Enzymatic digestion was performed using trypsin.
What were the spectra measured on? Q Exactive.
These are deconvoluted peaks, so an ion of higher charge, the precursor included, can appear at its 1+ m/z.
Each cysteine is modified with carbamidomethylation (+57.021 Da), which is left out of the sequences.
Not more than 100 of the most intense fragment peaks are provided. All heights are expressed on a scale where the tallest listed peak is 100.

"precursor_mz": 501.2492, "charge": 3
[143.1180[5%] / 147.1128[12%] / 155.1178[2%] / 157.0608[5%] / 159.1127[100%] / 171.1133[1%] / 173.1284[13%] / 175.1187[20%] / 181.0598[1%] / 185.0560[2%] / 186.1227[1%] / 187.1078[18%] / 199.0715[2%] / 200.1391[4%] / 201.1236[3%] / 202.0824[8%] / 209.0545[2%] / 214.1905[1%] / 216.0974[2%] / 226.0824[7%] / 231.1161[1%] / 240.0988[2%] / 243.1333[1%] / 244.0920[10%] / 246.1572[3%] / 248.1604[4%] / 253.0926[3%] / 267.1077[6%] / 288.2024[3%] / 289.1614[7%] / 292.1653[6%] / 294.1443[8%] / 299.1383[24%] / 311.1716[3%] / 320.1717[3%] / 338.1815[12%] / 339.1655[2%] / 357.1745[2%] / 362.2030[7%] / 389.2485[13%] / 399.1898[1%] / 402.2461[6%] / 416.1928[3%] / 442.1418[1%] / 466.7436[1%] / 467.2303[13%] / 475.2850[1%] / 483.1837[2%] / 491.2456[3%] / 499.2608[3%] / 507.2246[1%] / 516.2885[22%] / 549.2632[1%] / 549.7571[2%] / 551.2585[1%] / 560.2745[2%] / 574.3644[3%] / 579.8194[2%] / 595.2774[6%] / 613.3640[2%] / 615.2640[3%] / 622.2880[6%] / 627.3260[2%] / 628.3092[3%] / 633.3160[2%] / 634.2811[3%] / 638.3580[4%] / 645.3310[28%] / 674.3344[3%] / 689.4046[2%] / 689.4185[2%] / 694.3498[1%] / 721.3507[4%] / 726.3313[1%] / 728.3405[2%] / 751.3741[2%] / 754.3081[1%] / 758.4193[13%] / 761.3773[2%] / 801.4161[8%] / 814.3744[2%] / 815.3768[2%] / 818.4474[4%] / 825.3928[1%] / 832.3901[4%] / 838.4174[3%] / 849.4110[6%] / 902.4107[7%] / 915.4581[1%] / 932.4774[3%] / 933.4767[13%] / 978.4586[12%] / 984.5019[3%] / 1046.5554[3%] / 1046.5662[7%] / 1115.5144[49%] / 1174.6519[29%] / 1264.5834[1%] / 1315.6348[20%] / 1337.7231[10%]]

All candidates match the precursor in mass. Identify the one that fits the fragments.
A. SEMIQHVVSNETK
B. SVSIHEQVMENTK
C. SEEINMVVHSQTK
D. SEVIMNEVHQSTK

Option B: SVSIHEQVMENTK.

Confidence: 0.99
Ions assigned:
y1	147.1128
a2	159.1127
b2	187.1078
y2	248.1604
internal SIH-H2O	320.1717
internal SIH	338.1815
internal EQV-H2O	339.1655
internal EQV	357.1745
y3	362.2030
y4	491.2456
y5	622.2880
y6	721.3507
precursor++	751.3741
y7-NH3	832.3901
y7	849.4110
y8	978.4586
y9	1115.5144
y11	1315.6348